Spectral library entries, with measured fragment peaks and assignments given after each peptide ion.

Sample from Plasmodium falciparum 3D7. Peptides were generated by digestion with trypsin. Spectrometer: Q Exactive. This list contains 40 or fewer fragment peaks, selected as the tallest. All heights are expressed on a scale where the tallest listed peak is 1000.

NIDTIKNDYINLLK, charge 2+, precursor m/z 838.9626
120.081 513
129.103 638 y1-H2O
130.087 236 y1-NH3
136.076 585 immonium Y
147.113 368 y1
155.118 102
159.092 120
159.113 204
175.119 101
183.113 162
183.150 134
187.108 96
187.144 135
199.181 97
200.140 1000 a2
211.144 106
217.082 199 internal DT
217.098 94
227.103 91
228.135 546 b2
234.145 95
249.160 98
260.197 262 y2
262.119 214
323.208 101
343.162 154 b3
393.140 90 internal NDY
426.199 220 b4-H2O
444.210 230 b4
487.325 157 y4
566.368 139
634.320 99
861.449 109
992.543 200 y8
1041.527 96
1077.521 224 b9
1120.639 312 y9
1190.605 118 b10
1304.652 133 b11
1449.796 135 y12
P(correct): 99%

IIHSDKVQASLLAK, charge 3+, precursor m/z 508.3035
110.072 1000 immonium H
129.103 871 y1-H2O
130.087 444 y1-NH3
136.076 61
147.114 499 y1
166.062 84
173.129 81
199.182 621 a2
200.104 49 internal QA
200.140 80 y2-H2O
218.151 370 y2
227.177 88 b2
251.152 125 internal IH
254.151 76 internal ASL-H2O
272.162 57 internal ASL
331.236 140 y3
340.127 101 internal HSD
346.226 47 b3-H2O
364.236 144 b3
412.222 48
430.232 58 internal SDKV
444.320 49 y4
449.192 190
467.243 58
468.223 77 internal HSDK
531.353 87 y5
549.280 117
602.391 166 y6
712.438 68 y7-H2O
713.424 77 y7-NH3
730.450 141 y7
829.518 78 y8
938.511 88
948.494 89
957.614 60 y9
966.506 119
1079.590 95 b10
1159.675 163 y11
1278.724 125 y12-H2O
1296.734 414 y12
P(correct): 99%